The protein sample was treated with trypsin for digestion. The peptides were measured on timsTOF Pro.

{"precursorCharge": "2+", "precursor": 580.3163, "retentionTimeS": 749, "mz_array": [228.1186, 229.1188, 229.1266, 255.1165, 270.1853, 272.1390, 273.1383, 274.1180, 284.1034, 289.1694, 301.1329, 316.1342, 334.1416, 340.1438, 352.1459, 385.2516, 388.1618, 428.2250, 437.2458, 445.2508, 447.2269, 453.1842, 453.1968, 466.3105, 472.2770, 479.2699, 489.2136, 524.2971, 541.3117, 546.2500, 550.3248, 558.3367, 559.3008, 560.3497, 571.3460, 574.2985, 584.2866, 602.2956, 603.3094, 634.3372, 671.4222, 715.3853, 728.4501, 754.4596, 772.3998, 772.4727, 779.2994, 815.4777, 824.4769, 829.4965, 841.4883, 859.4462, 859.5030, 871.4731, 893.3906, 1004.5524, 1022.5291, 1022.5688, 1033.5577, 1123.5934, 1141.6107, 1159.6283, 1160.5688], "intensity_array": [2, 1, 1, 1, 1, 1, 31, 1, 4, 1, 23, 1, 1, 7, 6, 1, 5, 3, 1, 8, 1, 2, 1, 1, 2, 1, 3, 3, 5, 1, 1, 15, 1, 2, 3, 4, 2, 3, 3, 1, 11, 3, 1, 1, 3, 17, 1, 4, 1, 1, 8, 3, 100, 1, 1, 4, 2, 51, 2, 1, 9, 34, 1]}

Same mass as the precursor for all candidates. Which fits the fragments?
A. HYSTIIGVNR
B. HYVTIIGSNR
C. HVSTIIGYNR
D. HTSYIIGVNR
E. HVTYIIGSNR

It is A, HYSTIIGVNR. Matching b and y ions: 13 for A, 4 for B, 2 for C, 9 for D and 2 for E.

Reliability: 0.99
Annotation:
445.2508 → y4+
558.3367 → y5+
671.4222 → y6+
772.4727 → y7+
859.5030 → y8+
1022.5688 → y9+
301.1329 → b2+
388.1618 → b3+
489.2136 → b4+
602.2956 → b5+
715.3853 → b6+
772.3998 → b7+
871.4731 → b8+
272.1390 → y2-NH3+
428.2250 → y4-NH3+
541.3117 → y5-NH3+
754.4596 → y7-H2O+
841.4883 → y8-H2O+
1004.5524 → y9-H2O+
584.2866 → b5-H2O+
273.1383 → a2+
574.2985 → a5+
1159.6283 → precursor+